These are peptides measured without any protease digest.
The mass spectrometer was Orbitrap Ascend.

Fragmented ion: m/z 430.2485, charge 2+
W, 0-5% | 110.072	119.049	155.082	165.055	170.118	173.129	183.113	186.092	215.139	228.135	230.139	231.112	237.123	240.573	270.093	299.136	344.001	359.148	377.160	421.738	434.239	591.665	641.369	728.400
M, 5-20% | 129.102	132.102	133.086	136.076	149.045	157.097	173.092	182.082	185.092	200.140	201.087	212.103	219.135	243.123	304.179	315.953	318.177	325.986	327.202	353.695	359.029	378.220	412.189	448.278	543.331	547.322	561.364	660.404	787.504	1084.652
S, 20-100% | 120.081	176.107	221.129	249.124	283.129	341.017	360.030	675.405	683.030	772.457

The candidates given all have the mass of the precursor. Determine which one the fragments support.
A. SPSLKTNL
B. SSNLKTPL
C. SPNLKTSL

Option C, SPNLKTSL. A count of matched b and y ions gives 5 for A, 3 for B and 10 for C.

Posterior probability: 99%
Assignments: y1 (132.102); a2 (157.097); b2 (185.092); y2 (219.135); b3 (299.136); y7-NH3(2+) (378.220); parent-NH3(2+) (421.738); y4 (448.278); y5 (561.364); b6 (641.369); y6 (675.405); b7 (728.400); y7 (772.457)